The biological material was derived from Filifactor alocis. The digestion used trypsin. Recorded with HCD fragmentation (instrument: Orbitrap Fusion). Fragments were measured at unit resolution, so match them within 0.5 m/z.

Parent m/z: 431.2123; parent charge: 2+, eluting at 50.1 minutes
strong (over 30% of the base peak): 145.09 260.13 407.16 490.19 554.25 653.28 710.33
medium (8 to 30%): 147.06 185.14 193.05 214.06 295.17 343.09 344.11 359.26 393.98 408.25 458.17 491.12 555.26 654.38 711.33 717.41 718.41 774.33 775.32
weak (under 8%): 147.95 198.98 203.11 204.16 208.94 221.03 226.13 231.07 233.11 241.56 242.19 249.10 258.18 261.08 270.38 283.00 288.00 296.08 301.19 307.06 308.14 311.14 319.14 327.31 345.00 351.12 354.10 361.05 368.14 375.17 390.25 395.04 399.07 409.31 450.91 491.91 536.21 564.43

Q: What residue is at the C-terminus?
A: It is lysine (K).

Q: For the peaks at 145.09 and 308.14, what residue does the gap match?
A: That is a gap of 163.05, so it matches tyrosine (Y) (residue mass 163.06).

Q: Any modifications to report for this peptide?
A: Yes, as follows: oxidation on M5.

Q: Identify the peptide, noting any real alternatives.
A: SGYFM[Oxidation]LK
Certainty: very high, 99%

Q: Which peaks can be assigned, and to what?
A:
b2: 145.09
y1: 147.06
y2-H2O: 242.19
y2: 260.13
b3: 308.14
y5 2+: 359.26
y3-NH3: 390.25
y3: 407.16
y3 iso1: 408.25
y4-H2O: 536.21
y4: 554.25
y4 iso1: 555.26
y5: 717.41
y5 iso1: 718.41
y6: 774.33
y6 iso1: 775.32